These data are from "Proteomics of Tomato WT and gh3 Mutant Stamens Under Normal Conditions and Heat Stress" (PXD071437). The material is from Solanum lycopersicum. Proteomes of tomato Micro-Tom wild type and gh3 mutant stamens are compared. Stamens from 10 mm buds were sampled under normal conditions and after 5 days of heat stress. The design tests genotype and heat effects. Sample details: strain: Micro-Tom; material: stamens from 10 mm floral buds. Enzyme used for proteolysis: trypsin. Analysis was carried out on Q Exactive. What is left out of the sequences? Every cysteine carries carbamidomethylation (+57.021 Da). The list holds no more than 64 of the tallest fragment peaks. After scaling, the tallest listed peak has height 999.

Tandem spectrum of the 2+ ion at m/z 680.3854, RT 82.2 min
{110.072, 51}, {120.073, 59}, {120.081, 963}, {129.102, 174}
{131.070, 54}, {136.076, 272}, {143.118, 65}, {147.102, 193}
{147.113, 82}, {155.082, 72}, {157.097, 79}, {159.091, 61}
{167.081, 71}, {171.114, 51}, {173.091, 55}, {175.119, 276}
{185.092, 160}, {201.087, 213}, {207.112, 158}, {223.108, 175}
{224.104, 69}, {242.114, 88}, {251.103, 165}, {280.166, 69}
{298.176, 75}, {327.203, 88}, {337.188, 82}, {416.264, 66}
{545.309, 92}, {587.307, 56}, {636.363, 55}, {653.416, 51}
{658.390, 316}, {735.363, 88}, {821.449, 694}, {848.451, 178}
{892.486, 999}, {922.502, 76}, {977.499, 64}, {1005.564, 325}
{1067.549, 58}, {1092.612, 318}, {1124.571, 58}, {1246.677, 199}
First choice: IGPSLAYLEQIR
P(correct): 0.99
Also possible: none found
Mods: none; Chemical formula: C62H102N16O18; Calculated mass: 1358.7558 Da; Share of listed intensity explained: 58%; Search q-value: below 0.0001; Order not shown by the fragments: Q10-I11
Peak assignments:
Imm-Y	136.076
a2	143.118
GP internal	155.082
PS-CO internal	157.097
PS-H2O internal	167.081
b2	171.114
y1	175.119
PS internal	185.092
GPS-H2O internal	224.104
GPS internal	242.114
PSL-H2O internal	280.166
PSL internal	298.176
b4-H2O	337.188
y3	416.264
y4	545.309
y5	658.390
y6	821.449
y7	892.486
y8	1005.564
y9	1092.612
y11	1246.677